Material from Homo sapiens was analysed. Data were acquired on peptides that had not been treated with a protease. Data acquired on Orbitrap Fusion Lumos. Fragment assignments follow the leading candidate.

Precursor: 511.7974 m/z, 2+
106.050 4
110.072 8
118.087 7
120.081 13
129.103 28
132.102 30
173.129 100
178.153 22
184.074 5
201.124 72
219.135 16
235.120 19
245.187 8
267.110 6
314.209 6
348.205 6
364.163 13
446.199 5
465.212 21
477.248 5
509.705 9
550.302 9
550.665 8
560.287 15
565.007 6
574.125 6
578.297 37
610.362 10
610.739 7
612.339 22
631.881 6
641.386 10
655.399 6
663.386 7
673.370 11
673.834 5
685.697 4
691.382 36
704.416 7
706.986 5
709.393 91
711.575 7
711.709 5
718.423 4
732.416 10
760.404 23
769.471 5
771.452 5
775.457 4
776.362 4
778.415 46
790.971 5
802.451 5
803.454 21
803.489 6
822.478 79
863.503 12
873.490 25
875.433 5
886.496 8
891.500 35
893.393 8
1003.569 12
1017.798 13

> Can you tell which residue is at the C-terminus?
Leucine or isoleucine, symbol L/I.

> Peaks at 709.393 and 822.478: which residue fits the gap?
The spacing comes out at 113.085. That corresponds to leucine or isoleucine (L/I), residue mass 113.084.

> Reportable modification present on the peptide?
None to report.

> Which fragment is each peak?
{"a2": 173.129, "y6": 709.393, "y7": 822.478, "b2": 201.124, "b7": 778.415, "internal PHETL": 578.297, "y6-18": 691.382, "b8": 891.500, "y1": 132.102, "b8-18": 873.490, "b7-18": 760.404, "y5": 612.339, "internal PHET": 465.212, "internal PH": 235.120, "internal PHE": 364.163, "a8": 863.503, "y2": 245.187, "imm(H)": 110.072, "internal HE": 267.110, "internal LPH": 348.205, "b3": 314.209, "internal LPHE": 477.248}

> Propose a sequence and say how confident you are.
{"SLLPHETLL": 0.98}

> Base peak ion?
Identity of m/z 173.129: a2 - the first 2 residues (SL), charge 1+, minus CO.

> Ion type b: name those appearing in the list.
b2, b3, b7 and b8.

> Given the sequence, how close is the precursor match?
The calculated m/z equals 511.7977; accordingly, the error equals -0.5 ppm.